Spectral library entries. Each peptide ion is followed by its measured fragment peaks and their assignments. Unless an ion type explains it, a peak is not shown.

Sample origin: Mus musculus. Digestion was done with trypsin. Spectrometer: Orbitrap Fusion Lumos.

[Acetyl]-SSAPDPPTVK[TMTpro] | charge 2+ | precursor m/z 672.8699
- pic 185.092 / 9 [int PD-CO]
- pic 199.071 / 27 [b2-H2O]
- pic 199.107 / 14 [int PT]
- pic 213.086 / 23 [int PD]
- pic 217.082 / 6 [b2]
- pic 270.108 / 17 [b3-H2O]
- pic 296.160 / 9 [int PPT]
- pic 305.214 / 37 [whole tag]
- pic 310.139 / 7 [int PDP]
- pic 423.274 / 88 [y5++]
- pic 451.319 / 100 [y1]
- pic 550.388 / 48 [y2]
- pic 651.435 / 42 [y3]
- pic 748.487 / 48 [y4]
- pic 845.540 / 40 [y5]
Estimated confidence: secure

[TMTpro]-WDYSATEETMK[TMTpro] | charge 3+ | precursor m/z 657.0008
- pic 136.075 / 31 [imm Y]
- pic 159.091 / 8 [imm W]
- pic 203.102 / 6 [int TE-CO]
- pic 213.087 / 8 [int TE-H2O]
- pic 231.097 / 9 [int TE]
- pic 305.214 / 18 [whole tag]
- pic 451.319 / 100 [y1]
- pic 491.293 / 9 [b1]
- pic 582.360 / 33 [y2]
- pic 606.320 / 51 [b2]
- pic 683.407 / 18 [y3]
- pic 741.389 / 7 [a3]
- pic 769.383 / 34 [b3]
- pic 812.449 / 7 [y4]
- pic 828.420 / 5 [a4]
- pic 838.404 / 30 [b4-H2O]
- pic 856.415 / 28 [b4]
- pic 909.440 / 5 [b5-H2O]
- pic 927.451 / 18 [b5]
- pic 1010.488 / 11 [b6-H2O]
- pic 1028.499 / 6 [b6]
Estimated confidence: secure

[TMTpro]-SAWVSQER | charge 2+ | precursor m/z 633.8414
- pic 158.092 / 17 [y1-NH3]
- pic 159.091 / 25 [imm W]
- pic 175.118 / 100 [y1]
- pic 287.134 / 13 [y2-NH3]
- pic 305.214 / 53 [whole tag]
- pic 392.246 / 21 [b1]
- pic 463.283 / 38 [b2]
- pic 502.224 / 12 [y4-NH3]
- pic 519.251 / 11 [y4]
- pic 618.320 / 11 [y5]
- pic 621.367 / 21 [a3]
- pic 649.362 / 51 [b3]
- pic 748.430 / 17 [b4]
- pic 804.397 / 14 [y6]
- pic 875.436 / 11 [y7]
Estimated confidence: secure